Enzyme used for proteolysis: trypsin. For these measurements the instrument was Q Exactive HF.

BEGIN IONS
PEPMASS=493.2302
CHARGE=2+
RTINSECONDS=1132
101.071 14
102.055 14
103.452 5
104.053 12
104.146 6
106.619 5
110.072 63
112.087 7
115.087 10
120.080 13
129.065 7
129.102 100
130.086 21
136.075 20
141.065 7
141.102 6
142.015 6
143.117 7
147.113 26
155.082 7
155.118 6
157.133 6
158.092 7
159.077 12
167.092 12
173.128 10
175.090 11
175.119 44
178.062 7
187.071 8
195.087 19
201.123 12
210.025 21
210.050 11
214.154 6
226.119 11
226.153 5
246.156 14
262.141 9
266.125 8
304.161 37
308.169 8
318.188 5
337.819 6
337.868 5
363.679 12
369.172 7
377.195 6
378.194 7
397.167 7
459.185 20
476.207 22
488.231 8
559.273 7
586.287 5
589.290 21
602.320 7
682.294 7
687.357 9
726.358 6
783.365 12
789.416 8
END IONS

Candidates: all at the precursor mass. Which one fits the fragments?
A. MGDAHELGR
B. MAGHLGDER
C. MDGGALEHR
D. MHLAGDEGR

Final answer: B, MAGHLGDER. Count the b and y ions that match: 1 for A, 9 for B, 1 for C and 2 for D.

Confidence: 99%
Identified fragments:
- 102.055: E immonium
- 104.053: M immonium
- 110.072: H immonium
- 112.087: R-NH3 immonium
- 158.092: y(1)-NH3
- 175.090: a(2)
- 175.119: y(1)
- 266.125: AGH internal
- 304.161: y(2)
- 308.169: GHL internal
- 363.679: y(6)^2
- 369.172: a(4)
- 397.167: b(4)
- 459.185: y(4)-NH3
- 476.207: y(4)
- 589.290: y(5)
- 682.294: b(7)
- 726.358: y(6)
- 783.365: y(7)